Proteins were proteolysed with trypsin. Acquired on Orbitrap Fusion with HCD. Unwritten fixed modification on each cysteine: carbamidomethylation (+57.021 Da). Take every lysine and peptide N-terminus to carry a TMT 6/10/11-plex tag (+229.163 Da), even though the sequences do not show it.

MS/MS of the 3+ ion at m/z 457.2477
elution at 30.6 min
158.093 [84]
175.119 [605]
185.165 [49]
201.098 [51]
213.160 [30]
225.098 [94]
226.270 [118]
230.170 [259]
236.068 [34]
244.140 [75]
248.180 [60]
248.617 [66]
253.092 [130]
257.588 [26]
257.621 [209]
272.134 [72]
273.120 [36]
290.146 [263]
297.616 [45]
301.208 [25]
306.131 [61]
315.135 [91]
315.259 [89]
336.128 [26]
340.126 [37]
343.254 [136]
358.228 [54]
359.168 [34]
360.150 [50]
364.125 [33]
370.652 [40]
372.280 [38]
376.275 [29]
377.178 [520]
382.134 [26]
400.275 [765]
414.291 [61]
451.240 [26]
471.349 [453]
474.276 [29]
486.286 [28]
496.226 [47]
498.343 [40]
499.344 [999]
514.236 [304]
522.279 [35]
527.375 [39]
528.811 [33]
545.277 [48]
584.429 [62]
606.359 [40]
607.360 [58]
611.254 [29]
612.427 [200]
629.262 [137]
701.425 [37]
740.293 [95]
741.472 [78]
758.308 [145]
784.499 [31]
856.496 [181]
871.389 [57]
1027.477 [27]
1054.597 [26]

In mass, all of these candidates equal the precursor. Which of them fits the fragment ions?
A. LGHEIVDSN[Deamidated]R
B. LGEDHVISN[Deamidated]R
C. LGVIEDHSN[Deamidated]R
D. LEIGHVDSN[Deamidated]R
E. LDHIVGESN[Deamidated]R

Answer: C (LGVIEDHSN[Deamidated]R).

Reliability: confident
Identified fragments: 175.119 (y1), 290.146 (y2), 377.178 (y3), 514.236 (y4), 257.621 (y4^2+), 629.262 (y5), 315.135 (y5^2+), 758.308 (y6), 871.389 (y7), 1027.477 (y9), 343.254 (b1), 400.275 (b2), 499.344 (b3), 612.427 (b4), 741.472 (b5), 856.496 (b6), 158.093 (y1-NH3), 272.134 (y2-H2O), 273.120 (y2-NH3), 359.168 (y3-H2O), 360.150 (y3-NH3), 496.226 (y4-H2O), 248.617 (y4-H2O^2+), 611.254 (y5-H2O), 306.131 (y5-H2O^2+), 740.293 (y6-H2O), 370.652 (y6-H2O^2+), 315.259 (a1), 372.280 (a2), 471.349 (a3), 584.429 (a4), 451.240 (parent-H2O^3+), 185.165 (internal VI-CO), 213.160 (internal VI), 225.098 (internal HS), 253.092 (internal DH), 340.126 (internal DHS), 364.125 (internal EDH-H2O), 382.134 (internal EDH), 230.170 (intact tag)